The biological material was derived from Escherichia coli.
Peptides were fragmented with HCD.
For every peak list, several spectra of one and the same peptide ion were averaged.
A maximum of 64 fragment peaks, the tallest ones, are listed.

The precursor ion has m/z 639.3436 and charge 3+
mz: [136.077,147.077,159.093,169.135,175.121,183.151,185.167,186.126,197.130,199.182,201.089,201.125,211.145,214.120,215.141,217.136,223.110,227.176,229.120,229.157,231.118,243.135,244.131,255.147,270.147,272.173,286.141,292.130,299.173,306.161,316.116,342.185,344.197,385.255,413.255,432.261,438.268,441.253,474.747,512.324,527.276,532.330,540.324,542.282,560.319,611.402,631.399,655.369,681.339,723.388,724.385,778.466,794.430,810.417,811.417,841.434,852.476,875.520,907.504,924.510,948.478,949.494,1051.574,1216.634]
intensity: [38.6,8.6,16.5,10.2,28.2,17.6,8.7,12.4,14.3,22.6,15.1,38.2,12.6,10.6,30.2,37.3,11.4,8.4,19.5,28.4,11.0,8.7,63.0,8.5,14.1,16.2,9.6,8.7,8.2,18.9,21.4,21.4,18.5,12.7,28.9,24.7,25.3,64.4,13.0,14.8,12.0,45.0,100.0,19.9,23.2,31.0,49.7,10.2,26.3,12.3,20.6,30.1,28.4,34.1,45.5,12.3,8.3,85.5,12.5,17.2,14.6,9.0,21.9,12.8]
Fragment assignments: 875.520 [y7], 631.399 [y5], 532.330 [y4], 778.466 [y6], 175.121 [y1], 438.268 [y7 2+], 199.182 [a2], 316.116 [int DAE], 542.282 [b5], 344.197 [int PFV], 272.173 [y2], 385.255 [y3], 841.434 [b8], 655.369 [b6], 255.147 [y2-NH3], 227.176 [b2]
Top candidate: LLDAEIADAEPFVFLPR
How sure: 99%
Chemical formula: C90H138N20O26 | Intensity explained: 28% | Residues the ladder does not order: D3-E5, A7-D8, A9-E10